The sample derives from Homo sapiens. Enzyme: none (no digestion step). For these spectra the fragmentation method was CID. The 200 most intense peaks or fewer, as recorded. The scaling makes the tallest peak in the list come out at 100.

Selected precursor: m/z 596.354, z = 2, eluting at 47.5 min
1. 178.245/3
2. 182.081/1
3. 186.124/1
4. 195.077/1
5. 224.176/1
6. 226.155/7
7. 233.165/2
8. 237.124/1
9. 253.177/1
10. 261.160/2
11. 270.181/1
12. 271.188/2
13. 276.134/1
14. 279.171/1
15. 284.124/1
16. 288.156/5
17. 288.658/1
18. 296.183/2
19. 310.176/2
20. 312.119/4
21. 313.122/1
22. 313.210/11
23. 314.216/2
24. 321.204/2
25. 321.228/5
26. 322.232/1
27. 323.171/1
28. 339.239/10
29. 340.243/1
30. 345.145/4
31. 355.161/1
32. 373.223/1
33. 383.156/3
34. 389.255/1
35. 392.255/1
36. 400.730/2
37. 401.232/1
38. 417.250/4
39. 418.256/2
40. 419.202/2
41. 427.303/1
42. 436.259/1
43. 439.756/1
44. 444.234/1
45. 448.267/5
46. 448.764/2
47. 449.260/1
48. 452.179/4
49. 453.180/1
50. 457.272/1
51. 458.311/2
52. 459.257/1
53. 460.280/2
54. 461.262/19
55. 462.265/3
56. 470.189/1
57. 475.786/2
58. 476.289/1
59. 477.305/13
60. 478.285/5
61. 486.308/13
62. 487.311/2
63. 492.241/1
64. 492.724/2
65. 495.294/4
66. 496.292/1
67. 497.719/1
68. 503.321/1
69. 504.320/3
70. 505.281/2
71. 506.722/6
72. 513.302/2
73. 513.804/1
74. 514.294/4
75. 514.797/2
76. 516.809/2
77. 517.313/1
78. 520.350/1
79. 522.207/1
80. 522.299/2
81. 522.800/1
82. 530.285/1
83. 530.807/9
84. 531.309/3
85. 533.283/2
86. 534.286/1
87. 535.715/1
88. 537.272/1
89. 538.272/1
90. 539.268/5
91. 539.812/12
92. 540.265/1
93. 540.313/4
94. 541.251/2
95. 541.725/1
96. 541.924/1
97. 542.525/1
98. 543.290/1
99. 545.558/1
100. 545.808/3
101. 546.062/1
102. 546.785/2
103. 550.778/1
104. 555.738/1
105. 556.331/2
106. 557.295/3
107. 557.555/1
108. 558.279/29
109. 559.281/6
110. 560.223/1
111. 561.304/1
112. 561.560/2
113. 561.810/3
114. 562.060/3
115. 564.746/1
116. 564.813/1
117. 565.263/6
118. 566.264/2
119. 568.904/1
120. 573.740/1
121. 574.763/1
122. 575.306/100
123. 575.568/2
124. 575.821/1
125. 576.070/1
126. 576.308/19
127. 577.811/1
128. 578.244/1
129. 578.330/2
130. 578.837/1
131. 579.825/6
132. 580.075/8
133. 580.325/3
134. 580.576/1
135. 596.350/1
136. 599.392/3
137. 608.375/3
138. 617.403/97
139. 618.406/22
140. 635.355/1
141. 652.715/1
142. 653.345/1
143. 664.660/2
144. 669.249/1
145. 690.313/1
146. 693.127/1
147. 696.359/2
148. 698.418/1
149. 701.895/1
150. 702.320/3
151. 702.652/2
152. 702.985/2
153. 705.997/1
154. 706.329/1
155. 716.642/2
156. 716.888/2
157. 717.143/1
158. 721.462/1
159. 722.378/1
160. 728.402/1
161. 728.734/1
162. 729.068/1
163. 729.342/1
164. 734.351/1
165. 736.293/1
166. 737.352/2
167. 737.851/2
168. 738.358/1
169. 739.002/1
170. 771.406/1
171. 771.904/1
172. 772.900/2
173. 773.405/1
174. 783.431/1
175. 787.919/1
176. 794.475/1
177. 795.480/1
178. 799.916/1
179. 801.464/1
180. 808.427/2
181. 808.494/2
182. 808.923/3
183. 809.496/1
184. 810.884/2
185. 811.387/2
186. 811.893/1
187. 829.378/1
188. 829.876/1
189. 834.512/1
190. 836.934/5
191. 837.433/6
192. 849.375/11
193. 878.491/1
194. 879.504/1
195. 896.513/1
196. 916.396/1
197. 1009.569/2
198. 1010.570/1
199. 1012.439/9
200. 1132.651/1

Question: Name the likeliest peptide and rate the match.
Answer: {"RRFDPKLFL": 0.99}

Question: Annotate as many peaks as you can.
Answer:
b4+ 575.306
y5+ 617.403
b4-NH3+ 558.279
y5+ M+1 618.406
internal-PKLF 486.308
b2+ 313.210
internal-PKL 339.239
b8++ 530.807
internal-PK 226.155
b4-NH3+ M+1 559.281
b4++ 288.156
b7-H2O++ 448.267
b4-H2O+ 557.295
b8++ M+1 531.309
b7-H2O++ M+1 448.764
internal-PKLF M+1 487.311
b2-NH3+ 296.183
b8-NH3++ 522.299
b2+ M+1 314.216
internal-RFD 419.202
b6++ 400.730
b3+ 460.280
y2-H2O+ 261.160
b7-NH3+ 896.513
y2+ 279.171
internal-KLF 389.255
b7++ 457.272
b8-NH3++ M+1 522.800
y7+ 879.504
y4+ 520.350
b6++ M+1 401.232
internal-PKL M+1 340.243
b4++ M+1 288.658
y4-NH3+ 503.321
b6-NH3+ 783.431
y3+ 392.255
p++ 596.350

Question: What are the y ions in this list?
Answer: y2, y3, y4, y5 and y7.

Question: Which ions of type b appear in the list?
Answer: b2, b3, b4, b6, b7 and b8.

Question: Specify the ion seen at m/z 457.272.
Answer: The peak at m/z 457.272 is the ion b7++, which here means the first 7 residues (RRFDPKL), charge 2+.